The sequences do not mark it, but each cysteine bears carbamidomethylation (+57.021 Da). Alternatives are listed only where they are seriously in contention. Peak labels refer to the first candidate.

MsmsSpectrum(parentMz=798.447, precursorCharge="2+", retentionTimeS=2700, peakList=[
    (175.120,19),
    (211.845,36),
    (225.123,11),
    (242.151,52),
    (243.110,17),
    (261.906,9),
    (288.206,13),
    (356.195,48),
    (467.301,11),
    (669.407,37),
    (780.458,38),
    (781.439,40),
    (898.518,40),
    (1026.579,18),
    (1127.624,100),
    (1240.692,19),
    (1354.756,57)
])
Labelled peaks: y1 175.120; y2 288.206; y6 669.407; y8 898.518; y9 1026.579; y10 1127.624; y11 1240.692; y12 1354.756; b2 242.151; b3 356.195; b2-NH3 225.123; internal QN 243.110
ID: IQNITQTQGPNILR
Conf.: 0.99
Could also be: -
Theoretical neutral mass: 1594.8791 Da | Explained intensity: 76% | Bond coverage: 8 of 13 | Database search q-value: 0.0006 | From protein: Cobalamin synthesis protein/P47K family protein (BruAb2_0247, Q579K0) | Location: 304-317 | Species: Brucella abortus | Cleavage: one end was not made by the enzyme

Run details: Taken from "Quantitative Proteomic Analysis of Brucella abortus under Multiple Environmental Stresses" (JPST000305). The sample under study is from Brucella abortus. Sample details: strain: 104-M; material: cells. The proteins had been digested by trypsin. Analysis was carried out on Q Exactive.